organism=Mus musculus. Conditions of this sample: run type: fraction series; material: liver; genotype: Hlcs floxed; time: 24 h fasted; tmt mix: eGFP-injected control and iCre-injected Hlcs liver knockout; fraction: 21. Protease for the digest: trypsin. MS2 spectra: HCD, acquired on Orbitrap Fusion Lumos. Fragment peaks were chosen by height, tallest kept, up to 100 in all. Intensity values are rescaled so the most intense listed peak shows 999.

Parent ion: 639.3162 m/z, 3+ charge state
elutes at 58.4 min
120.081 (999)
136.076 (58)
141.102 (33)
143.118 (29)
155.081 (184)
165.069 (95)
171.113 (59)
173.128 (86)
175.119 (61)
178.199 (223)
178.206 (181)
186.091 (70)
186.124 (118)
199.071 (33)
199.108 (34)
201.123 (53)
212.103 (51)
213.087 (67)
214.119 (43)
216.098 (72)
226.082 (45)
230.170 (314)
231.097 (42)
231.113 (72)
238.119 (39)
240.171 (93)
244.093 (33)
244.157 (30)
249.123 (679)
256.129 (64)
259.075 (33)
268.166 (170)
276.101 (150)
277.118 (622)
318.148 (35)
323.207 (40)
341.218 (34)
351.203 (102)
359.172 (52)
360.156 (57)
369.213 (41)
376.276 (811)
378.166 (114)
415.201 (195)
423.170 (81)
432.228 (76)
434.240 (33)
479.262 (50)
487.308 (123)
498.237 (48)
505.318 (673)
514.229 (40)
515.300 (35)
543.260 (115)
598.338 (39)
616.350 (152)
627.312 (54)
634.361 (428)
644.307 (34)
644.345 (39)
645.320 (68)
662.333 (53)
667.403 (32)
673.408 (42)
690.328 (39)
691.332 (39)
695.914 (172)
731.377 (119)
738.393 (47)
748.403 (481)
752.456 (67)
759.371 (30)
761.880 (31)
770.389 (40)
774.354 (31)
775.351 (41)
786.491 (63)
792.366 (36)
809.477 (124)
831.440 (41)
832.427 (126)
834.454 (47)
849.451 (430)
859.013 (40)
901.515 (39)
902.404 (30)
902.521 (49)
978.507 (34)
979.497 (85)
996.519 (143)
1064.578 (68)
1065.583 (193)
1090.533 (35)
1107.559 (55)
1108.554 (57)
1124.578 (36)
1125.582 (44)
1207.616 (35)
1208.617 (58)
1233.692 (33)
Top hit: FETPGIM(ox)QFTNEEK(tmt)
Confidence: 99%
PTMs: oxidation on M7 and a TMT 6/10/11-plex tag on K14; Formula: C82[13C]4H131N18[15N]O28S; Theoretical neutral mass: 1914.9236 Da; Precursor error: +1.6 ppm; Matched intensity: 72%; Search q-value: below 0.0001; Precursor neutral mass: 1914.927 Da; Order not shown by the fragments: F1-E2, P4-I6
Fragment ions:
ion	m/z
immonium F	120.081
GI-CO internal	143.118
PG internal	155.081
GI internal	171.113
TP internal	199.108
ET-H2O internal	213.087
TN internal	216.098
NE-H2O internal	226.082
whole tag	230.170
ET internal	231.097
TPG-H2O internal	238.119
NE internal	244.093
y(2)-H2O++	244.157
a(2)	249.123
TPG internal	256.129
PGI internal	268.166
M(ox)Q internal	276.101
b(2)	277.118
GIM(ox) internal	318.148
b(3)-H2O	360.156
TPGI internal	369.213
y(1)	376.276
b(3)	378.166
PGIM(ox) internal	415.201
M(ox)QF internal	423.170
y(2)-H2O	487.308
y(2)	505.318
b(5)-H2O	514.229
PGIM(ox)Q internal	543.260
y(3)-H2O	616.350
b(6)-H2O	627.312
y(3)	634.361
b(6)	645.320
PGIM(ox)QF internal	690.328
y(4)-NH3	731.377
y(4)	748.403
b(7)-H2O	774.354
b(7)	792.366
y(5)-H2O	831.440
y(5)-NH3	832.427
y(5)	849.451
b(8)-H2O	902.404
y(6)-H2O	978.507
y(6)-NH3	979.497
y(6)	996.519
y(7)-NH3	1107.559
y(7)-NH3 isotope	1108.554
y(7)	1124.578
y(7) isotope	1125.582
y(8)-CH4SO	1207.616